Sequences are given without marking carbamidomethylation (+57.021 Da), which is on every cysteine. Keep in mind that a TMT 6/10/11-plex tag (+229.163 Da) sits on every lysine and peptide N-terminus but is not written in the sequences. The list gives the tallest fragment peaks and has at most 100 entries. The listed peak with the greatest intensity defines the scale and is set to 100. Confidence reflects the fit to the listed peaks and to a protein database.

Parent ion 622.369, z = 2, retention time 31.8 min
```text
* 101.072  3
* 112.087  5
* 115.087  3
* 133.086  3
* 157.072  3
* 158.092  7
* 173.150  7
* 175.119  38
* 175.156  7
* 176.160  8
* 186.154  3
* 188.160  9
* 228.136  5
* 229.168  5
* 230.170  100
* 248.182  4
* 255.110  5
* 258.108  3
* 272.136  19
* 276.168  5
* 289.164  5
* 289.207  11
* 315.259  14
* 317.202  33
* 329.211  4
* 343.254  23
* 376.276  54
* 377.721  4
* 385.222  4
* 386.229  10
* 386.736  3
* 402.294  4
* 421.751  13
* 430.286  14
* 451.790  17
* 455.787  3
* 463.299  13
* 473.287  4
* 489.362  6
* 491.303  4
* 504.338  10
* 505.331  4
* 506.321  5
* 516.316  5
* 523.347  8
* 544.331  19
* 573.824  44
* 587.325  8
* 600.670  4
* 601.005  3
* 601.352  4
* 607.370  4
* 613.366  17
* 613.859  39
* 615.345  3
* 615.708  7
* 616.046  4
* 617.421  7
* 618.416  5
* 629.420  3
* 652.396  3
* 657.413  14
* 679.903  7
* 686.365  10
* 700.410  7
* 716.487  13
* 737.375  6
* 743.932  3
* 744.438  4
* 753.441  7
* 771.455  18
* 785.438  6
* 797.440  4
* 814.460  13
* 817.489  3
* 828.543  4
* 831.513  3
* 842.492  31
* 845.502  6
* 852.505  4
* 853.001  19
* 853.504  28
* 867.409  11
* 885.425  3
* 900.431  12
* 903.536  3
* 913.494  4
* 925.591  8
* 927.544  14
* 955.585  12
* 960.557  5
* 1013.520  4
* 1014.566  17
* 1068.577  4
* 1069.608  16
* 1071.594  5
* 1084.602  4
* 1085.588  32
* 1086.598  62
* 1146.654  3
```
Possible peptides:
1. SLNLNAINR [99%]
Theoretical neutral mass: 1242.7247 Da
Matched intensity: 41%
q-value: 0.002
From protein: Fructose-bisphosphate aldolase C (Aldoc, P05063)
Species: Mus musculus
Neutral mass: 1242.723 Da
Cleavage: one end was not made by the enzyme
Order not shown by the fragments: none
Annotated peaks: 112.087 (R-17 immonium) | 158.092 (y1-17) | 175.119 (y1) | 230.170 (whole tag) | 272.136 (y2-17) | 289.164 (y2) | 289.207 (a1) | 317.202 (b1) | 385.222 (y3-17) | 402.294 (a2) | 430.286 (b2) | 473.287 (y4) | 544.331 (b3) | 587.325 (y5) | 613.366 (precursor-18(2+)) | 613.859 (precursor-17(2+)) | 629.420 (a4) | 657.413 (b4) | 700.410 (y6) | 753.441 (b5-18) | 771.455 (b5) | 814.460 (y7) | 842.492 (b6) | 927.544 (y8) | 955.585 (b7) | 1069.608 (b8)

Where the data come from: The sample was taken from Mus musculus. Sample conditions: material: brain; tmt mix: wobbler and wild type; fraction: 12. The digestion used trypsin. Instrument | Q Exactive.